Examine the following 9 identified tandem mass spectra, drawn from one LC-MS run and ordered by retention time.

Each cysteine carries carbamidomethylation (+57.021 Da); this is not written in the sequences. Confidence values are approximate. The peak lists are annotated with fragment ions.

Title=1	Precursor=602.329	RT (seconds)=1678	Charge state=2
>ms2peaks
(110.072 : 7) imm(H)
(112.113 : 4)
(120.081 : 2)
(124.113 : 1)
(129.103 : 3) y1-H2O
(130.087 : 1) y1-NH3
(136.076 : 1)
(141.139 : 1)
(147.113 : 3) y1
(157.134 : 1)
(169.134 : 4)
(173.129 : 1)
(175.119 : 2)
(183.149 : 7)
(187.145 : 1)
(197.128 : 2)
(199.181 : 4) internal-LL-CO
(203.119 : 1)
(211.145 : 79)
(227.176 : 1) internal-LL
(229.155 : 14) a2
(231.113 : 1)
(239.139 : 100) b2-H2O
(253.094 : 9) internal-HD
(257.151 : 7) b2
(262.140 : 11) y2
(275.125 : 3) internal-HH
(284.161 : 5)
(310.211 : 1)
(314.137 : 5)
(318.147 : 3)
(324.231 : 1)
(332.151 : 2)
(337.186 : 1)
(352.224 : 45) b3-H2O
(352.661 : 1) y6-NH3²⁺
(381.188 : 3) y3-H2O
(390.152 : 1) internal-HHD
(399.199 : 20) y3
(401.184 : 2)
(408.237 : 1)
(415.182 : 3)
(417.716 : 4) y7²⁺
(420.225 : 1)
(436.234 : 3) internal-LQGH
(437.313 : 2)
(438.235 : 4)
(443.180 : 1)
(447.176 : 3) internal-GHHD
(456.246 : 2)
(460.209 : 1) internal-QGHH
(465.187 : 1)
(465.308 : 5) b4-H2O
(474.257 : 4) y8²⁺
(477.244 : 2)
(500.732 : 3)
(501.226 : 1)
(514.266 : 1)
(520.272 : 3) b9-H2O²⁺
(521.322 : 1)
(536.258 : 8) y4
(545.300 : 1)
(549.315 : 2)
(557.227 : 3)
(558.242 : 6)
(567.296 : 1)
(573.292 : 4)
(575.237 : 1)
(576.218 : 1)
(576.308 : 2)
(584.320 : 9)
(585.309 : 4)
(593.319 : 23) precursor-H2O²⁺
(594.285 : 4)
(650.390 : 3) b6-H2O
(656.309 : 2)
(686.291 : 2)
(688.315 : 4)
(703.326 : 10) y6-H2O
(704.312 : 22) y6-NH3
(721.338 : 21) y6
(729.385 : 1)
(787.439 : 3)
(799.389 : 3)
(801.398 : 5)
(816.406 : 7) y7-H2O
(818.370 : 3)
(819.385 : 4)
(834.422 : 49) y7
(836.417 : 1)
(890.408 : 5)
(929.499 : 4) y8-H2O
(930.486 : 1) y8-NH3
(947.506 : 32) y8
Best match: (ac)-TLLLQGHHDK
Match confidence: firm
Formula: C53H86N16O16
Monoisotopic mass: 1202.6408 Da
Protein: WD repeat and FYVE domain-containing protein 1 (WDFY1, Q8IWB7)
Neutral mass: 1202.643 Da

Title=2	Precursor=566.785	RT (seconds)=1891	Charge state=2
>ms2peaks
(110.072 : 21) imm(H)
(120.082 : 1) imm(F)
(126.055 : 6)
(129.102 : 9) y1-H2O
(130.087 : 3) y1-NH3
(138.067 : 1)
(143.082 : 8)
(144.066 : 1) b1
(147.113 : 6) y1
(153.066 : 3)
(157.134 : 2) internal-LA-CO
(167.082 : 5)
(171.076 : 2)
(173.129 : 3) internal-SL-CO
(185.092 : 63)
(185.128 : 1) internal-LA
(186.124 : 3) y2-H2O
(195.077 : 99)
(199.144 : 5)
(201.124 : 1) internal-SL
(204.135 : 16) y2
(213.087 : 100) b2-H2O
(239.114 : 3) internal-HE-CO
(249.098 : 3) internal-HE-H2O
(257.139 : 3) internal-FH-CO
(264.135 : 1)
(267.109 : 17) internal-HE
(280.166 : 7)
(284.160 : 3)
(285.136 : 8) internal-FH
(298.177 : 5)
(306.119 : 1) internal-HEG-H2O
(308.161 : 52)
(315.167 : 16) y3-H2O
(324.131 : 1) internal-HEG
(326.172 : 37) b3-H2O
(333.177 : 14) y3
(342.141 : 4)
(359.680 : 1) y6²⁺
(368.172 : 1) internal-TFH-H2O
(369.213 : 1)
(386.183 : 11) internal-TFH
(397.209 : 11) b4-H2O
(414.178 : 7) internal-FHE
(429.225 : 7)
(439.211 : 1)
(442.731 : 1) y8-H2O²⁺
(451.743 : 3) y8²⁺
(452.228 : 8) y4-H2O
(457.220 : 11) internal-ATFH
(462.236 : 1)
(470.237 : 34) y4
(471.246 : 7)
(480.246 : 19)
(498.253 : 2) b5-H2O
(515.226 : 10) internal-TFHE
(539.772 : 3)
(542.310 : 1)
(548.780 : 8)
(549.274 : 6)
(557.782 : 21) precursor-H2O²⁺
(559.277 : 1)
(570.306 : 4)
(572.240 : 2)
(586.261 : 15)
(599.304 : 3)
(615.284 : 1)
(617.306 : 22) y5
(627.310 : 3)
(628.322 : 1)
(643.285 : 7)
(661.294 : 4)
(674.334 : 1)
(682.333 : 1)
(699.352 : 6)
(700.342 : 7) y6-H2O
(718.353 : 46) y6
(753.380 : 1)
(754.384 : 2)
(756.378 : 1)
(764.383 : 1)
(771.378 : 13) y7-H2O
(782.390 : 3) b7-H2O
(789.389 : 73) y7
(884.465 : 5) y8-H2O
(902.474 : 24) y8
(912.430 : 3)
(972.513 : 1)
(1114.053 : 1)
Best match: (ac)-TSLATFHEGK
Match confidence: firm
Formula: C50H77N13O17
Monoisotopic mass: 1131.5560 Da
Protein: WD repeat and FYVE domain-containing protein 1 (WDFY1, Q8IWB7)
Neutral mass: 1131.555 Da

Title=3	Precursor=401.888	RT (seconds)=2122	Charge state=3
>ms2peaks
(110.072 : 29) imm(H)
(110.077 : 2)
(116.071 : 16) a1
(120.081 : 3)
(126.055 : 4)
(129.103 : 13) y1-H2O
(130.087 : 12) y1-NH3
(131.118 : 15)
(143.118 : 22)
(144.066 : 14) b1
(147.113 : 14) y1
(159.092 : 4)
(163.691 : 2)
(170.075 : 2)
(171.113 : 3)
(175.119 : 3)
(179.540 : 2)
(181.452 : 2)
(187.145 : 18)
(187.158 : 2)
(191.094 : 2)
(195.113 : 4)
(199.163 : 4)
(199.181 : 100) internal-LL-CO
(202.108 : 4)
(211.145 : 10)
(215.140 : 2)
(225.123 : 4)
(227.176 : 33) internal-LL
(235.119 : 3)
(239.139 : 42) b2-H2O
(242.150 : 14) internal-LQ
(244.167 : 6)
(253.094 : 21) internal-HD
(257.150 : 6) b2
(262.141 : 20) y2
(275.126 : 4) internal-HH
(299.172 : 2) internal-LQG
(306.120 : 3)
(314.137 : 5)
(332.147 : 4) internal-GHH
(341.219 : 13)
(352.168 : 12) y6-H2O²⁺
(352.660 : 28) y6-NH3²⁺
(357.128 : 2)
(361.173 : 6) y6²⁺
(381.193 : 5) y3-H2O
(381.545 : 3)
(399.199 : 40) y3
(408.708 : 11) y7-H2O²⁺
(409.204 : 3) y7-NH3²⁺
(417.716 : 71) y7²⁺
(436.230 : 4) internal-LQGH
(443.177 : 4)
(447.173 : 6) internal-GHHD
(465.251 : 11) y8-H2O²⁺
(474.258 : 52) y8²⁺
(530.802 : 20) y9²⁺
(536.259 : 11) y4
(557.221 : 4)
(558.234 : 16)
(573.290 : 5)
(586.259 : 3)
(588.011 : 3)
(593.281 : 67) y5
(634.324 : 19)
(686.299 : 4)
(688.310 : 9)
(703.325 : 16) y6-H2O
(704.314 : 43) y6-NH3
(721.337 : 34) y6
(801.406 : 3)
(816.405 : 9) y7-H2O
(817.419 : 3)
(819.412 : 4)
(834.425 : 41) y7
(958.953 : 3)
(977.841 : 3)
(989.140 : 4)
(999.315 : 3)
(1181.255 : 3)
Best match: (ac)-TLLLQGHHDK
Match confidence: firm
Formula: C53H86N16O16
Monoisotopic mass: 1202.6408 Da
Protein: WD repeat and FYVE domain-containing protein 1 (WDFY1, Q8IWB7)
Neutral mass: 1202.642 Da

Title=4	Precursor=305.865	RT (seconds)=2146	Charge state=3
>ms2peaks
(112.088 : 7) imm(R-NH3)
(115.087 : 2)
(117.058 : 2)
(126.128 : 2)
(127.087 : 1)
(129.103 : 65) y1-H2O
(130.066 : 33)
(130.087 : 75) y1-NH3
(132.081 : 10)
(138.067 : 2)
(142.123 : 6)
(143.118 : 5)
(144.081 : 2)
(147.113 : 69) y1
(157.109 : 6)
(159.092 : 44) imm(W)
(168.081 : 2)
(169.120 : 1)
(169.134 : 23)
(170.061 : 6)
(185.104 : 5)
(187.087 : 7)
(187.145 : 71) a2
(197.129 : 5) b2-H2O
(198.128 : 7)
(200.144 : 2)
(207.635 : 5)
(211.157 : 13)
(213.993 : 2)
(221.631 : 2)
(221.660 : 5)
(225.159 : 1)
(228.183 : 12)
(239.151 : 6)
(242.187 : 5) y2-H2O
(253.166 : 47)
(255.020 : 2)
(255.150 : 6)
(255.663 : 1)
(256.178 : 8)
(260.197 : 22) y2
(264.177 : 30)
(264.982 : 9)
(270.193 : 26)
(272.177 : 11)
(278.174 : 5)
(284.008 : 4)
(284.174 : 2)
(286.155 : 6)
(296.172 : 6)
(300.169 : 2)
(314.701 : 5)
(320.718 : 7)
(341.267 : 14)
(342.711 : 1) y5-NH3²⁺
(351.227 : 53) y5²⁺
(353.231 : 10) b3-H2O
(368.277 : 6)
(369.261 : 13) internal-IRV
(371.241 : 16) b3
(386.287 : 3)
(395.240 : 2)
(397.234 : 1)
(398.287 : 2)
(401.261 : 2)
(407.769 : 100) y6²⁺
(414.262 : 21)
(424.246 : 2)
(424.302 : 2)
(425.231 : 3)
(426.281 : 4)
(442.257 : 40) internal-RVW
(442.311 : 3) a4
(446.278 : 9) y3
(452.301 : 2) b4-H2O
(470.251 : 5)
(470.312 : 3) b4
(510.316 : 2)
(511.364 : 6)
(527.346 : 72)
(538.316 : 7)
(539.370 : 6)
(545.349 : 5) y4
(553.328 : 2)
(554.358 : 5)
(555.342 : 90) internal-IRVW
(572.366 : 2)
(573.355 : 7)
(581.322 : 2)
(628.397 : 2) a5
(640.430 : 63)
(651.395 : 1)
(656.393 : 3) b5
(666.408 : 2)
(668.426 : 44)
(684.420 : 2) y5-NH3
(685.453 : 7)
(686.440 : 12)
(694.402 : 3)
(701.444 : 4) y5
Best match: TIRVWLK
Match confidence: firm
Formula: C44H74N12O9
Monoisotopic mass: 914.5702 Da
Protein: WD repeat and FYVE domain-containing protein 1 (WDFY1, Q8IWB7)
Neutral mass: 914.573 Da

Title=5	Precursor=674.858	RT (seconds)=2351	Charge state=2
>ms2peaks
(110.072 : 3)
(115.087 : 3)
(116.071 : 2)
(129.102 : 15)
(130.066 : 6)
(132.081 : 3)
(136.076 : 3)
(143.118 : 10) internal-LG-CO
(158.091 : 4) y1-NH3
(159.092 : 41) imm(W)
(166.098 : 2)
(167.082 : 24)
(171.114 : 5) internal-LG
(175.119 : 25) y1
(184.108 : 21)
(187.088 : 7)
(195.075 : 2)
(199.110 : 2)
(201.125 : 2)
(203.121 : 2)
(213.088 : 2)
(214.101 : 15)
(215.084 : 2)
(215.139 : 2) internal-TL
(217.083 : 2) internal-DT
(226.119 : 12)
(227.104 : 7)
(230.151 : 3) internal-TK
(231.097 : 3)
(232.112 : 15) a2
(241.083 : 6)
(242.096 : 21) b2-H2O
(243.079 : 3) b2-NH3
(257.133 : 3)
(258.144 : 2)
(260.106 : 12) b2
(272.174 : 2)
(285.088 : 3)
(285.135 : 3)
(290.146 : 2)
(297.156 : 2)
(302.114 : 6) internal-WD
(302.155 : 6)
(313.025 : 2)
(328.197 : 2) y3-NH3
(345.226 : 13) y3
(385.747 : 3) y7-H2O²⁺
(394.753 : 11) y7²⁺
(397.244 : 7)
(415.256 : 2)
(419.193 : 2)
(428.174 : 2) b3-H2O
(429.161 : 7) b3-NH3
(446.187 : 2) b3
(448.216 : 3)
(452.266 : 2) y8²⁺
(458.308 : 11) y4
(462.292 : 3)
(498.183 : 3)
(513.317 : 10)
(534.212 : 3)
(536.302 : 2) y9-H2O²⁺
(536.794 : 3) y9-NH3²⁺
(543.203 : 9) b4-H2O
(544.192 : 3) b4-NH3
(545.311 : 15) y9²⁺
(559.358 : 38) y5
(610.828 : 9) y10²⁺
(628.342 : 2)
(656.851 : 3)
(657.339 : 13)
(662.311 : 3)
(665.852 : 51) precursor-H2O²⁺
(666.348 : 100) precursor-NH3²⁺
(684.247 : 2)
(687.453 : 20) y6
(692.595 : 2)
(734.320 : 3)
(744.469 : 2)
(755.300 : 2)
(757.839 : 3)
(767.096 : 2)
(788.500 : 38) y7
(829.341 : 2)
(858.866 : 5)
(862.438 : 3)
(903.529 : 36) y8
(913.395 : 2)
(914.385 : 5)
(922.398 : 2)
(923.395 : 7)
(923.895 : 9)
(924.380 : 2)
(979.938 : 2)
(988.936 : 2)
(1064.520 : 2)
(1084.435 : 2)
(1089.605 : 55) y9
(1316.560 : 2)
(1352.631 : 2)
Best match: QMWDTKTLGLR
Match confidence: firm
Formula: C59H97N17O17S
Monoisotopic mass: 1347.6969 Da
Protein: WD repeat and FYVE domain-containing protein 1 (WDFY1, Q8IWB7)
Neutral mass: 1347.701 Da

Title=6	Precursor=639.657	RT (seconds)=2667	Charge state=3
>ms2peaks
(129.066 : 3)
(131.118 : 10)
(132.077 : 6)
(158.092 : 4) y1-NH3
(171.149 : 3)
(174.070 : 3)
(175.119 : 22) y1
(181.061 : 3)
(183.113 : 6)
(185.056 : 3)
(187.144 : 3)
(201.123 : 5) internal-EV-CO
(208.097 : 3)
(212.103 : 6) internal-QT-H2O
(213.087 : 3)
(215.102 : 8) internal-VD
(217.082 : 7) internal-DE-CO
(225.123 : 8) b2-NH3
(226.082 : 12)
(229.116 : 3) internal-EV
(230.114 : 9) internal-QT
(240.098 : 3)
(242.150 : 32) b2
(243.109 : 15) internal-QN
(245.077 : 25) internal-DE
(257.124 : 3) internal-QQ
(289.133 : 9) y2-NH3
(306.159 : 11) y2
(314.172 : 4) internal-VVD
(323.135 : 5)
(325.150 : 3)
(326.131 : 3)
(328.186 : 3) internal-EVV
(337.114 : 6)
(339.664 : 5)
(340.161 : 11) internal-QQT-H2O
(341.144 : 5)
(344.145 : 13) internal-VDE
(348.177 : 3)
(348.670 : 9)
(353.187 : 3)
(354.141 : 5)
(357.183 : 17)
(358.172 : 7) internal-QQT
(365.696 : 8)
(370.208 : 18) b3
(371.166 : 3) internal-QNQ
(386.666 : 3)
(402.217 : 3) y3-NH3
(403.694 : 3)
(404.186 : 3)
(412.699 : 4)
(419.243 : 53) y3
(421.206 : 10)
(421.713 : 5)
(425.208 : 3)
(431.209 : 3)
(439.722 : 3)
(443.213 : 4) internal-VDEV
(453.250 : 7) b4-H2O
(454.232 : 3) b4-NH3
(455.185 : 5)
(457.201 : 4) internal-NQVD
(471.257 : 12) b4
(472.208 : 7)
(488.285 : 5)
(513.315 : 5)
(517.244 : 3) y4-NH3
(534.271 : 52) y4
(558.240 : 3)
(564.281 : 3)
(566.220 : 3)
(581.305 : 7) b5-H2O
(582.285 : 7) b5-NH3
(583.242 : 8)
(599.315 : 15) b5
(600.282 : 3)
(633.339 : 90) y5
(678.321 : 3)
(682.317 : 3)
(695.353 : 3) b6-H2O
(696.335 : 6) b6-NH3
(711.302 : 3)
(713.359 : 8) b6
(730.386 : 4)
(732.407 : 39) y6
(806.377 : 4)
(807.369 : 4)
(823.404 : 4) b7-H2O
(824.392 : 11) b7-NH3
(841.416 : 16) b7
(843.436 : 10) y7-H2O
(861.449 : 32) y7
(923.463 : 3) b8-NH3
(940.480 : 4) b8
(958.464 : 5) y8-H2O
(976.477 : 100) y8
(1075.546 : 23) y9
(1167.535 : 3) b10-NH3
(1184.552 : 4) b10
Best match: LQQTQNQVDEVVDIMR at M+1
Match confidence: good
Formula: C79H134N24O29S
Monoisotopic mass: 1914.9469 Da
Protein: Vesicle-associated membrane protein 3 (VAMP3, Q15836)
Neutral mass: 1915.949 Da (M+1 peak)

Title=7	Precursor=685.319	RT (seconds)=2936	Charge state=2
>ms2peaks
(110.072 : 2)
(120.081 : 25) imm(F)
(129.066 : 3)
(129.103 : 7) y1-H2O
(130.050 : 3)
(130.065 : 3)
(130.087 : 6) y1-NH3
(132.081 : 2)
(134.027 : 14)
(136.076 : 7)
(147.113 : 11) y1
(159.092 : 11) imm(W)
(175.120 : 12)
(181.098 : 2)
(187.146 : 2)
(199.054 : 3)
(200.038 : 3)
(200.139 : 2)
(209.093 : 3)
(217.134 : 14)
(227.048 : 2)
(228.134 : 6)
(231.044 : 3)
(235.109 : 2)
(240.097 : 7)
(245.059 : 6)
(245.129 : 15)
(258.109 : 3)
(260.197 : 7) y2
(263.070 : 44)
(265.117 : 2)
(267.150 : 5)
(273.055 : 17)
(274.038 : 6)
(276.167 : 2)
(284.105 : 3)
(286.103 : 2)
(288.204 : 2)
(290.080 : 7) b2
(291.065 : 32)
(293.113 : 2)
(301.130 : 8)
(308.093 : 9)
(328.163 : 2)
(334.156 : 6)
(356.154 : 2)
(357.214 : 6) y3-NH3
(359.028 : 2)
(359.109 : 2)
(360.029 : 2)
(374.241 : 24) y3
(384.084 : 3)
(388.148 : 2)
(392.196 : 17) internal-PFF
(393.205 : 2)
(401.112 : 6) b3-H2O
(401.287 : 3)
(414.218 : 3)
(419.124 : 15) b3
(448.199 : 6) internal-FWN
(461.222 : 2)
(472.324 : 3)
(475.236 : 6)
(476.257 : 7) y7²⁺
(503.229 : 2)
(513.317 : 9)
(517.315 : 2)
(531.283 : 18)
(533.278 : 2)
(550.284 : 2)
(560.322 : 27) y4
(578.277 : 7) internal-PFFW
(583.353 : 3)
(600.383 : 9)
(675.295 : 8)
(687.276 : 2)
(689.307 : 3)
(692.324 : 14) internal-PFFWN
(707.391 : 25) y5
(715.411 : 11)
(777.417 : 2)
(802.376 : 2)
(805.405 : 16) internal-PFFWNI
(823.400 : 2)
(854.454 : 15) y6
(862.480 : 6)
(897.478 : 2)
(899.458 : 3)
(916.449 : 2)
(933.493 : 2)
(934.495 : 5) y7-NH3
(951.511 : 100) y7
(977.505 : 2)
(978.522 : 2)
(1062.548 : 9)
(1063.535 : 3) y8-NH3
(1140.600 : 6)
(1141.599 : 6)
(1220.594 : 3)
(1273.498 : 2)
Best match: CEQ(deam)PFFWNIK
Match confidence: firm
Formula: C65H88N14O17S
Monoisotopic mass: 1368.6173 Da
Protein: WD repeat and FYVE domain-containing protein 1 (WDFY1, Q8IWB7)
Neutral mass: 1368.623 Da

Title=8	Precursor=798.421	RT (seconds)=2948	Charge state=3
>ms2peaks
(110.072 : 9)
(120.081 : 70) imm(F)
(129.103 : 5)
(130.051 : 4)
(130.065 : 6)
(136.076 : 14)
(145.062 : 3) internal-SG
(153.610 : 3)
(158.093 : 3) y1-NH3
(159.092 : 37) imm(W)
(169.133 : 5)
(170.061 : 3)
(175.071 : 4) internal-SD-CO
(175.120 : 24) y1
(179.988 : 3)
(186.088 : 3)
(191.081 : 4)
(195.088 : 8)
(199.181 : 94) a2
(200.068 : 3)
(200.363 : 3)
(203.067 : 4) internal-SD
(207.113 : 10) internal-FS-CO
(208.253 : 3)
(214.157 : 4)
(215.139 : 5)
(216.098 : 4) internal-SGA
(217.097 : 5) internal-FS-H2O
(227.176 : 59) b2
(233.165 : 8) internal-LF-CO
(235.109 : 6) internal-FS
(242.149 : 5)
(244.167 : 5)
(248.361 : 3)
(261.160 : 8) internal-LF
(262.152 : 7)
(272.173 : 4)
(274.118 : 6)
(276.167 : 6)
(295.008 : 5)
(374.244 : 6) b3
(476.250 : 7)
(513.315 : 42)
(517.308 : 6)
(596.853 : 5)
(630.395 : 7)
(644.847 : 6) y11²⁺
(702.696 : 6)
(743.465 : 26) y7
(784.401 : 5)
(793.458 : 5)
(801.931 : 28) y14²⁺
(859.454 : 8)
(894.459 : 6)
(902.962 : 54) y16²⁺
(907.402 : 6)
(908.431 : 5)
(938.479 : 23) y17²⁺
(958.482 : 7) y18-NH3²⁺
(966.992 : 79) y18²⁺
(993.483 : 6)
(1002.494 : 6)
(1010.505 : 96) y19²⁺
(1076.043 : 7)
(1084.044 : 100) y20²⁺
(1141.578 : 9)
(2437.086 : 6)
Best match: LLFSGASDNSIIMWDIGGRKGR
Match confidence: good
Formula: C105H169N31O31S
Monoisotopic mass: 2392.2321 Da
Protein: WD repeat and FYVE domain-containing protein 1 (WDFY1, Q8IWB7)
Neutral mass: 2392.241 Da

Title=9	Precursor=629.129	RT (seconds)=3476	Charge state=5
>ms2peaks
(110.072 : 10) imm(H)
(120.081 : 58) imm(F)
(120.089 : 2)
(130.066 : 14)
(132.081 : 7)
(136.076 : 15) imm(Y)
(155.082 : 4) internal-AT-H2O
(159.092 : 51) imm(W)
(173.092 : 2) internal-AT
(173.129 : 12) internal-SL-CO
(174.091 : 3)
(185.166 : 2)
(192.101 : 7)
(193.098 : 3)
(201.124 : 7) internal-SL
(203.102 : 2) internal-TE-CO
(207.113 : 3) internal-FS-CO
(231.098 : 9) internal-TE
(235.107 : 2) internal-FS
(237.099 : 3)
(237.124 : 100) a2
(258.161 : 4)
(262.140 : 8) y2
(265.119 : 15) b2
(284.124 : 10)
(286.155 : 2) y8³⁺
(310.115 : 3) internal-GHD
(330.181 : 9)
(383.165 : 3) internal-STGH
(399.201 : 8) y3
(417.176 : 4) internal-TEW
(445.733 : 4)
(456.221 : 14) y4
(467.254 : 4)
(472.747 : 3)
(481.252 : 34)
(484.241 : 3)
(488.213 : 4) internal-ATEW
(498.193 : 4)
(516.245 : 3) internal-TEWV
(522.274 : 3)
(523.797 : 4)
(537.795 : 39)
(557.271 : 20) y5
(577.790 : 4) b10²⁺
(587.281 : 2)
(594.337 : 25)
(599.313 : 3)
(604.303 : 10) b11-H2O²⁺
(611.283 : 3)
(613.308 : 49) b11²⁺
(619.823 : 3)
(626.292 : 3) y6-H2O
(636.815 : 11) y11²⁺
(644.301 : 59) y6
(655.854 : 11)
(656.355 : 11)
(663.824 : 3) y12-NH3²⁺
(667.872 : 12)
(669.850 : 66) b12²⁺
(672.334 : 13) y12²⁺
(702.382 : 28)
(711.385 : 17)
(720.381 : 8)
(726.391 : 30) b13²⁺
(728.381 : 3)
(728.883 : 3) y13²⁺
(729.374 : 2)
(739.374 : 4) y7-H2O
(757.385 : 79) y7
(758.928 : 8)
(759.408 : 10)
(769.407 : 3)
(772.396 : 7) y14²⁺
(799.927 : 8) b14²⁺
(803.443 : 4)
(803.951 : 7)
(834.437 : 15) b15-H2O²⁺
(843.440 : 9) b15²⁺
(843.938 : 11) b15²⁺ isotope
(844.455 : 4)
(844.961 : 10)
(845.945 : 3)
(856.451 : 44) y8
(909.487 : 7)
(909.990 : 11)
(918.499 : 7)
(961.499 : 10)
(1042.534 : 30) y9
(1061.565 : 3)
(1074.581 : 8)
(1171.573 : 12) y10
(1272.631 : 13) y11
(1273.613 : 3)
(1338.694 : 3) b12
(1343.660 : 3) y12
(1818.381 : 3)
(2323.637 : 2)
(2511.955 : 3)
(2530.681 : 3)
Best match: TYPAHQNRVSAIIFSLATEWVISTGHDK
Match confidence: firm
Formula: C142H217N39O42
Monoisotopic mass: 3140.6043 Da
Protein: WD repeat and FYVE domain-containing protein 1 (WDFY1, Q8IWB7)
Neutral mass: 3140.609 Da

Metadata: Biological source: Homo sapiens. Proteins were proteolysed with trypsin. Ions fragmented via HCD.